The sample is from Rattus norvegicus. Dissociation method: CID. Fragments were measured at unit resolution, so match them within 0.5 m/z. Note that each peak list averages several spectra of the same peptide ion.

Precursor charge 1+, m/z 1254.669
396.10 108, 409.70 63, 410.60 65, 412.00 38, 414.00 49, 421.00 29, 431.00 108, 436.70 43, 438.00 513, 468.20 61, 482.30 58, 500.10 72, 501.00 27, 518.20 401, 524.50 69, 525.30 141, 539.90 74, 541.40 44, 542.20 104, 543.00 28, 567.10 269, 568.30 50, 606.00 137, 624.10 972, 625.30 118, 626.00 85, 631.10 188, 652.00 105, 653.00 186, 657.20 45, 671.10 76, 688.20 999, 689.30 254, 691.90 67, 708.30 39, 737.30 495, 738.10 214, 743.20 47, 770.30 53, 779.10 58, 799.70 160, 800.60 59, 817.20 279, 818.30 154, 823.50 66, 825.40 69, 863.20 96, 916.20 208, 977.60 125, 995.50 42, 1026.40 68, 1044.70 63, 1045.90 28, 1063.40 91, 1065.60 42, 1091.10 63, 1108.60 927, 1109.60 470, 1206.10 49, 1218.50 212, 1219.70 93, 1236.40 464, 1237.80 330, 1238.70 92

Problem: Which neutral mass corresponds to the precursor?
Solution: First m/z − 1.00728, then × 1: 1253.662 Da.

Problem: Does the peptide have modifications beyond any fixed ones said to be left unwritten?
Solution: Yes - cyclisation to pyroglutamate on Q1.

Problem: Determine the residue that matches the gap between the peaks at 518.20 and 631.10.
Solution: The match is leucine or isoleucine (L/I): gap 112.90, residue mass 113.08.

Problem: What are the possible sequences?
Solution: Q[-17.0265]VQVEGLSGNIK, 99%

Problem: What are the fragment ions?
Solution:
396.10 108 [unassigned], 409.70 63 [unassigned], 410.60 65 [unassigned], 412.00 38 [unassigned], 414.00 49 [unassigned], 421.00 29 [unassigned], 431.00 108 [y4+], 436.70 43 [unassigned], 438.00 513 [b4+], 468.20 61 [unassigned], 482.30 58 [unassigned], 500.10 72 [unassigned], 501.00 27 [unassigned], 518.20 401 [y5+], 524.50 69 [unassigned], 525.30 141 [unassigned], 539.90 74 [unassigned], 541.40 44 [unassigned], 542.20 104 [unassigned], 543.00 28 [unassigned], 567.10 269 [b5+], 568.30 50 [unassigned], 606.00 137 [b6-H2O+], 624.10 972 [b6+], 625.30 118 [unassigned], 626.00 85 [unassigned], 631.10 188 [y6+], 652.00 105 [unassigned], 653.00 186 [unassigned], 657.20 45 [unassigned], 671.10 76 [unassigned], 688.20 999 [y7+], 689.30 254 [y7+ iso1], 691.90 67 [unassigned], 708.30 39 [unassigned], 737.30 495 [b7+], 738.10 214 [unassigned], 743.20 47 [unassigned], 770.30 53 [unassigned], 779.10 58 [unassigned], 799.70 160 [unassigned], 800.60 59 [unassigned], 817.20 279 [y8+], 818.30 154 [y8+ iso1], 823.50 66 [unassigned], 825.40 69 [unassigned], 863.20 96 [b9-H2O+], 916.20 208 [y9+], 977.60 125 [unassigned], 995.50 42 [unassigned], 1026.40 68 [unassigned], 1044.70 63 [unassigned], 1045.90 28 [unassigned], 1063.40 91 [unassigned], 1065.60 42 [unassigned], 1091.10 63 [unassigned], 1108.60 927 [b11+], 1109.60 470 [b11+ iso1], 1206.10 49 [unassigned], 1218.50 212 [unassigned], 1219.70 93 [unassigned], 1236.40 464 [parent-H2O+], 1237.80 330 [unassigned], 1238.70 92 [unassigned]

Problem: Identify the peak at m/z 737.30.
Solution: The signal at m/z 737.30 corresponds to b7+, namely the first 7 residues (QVQVEGL), charge 1+.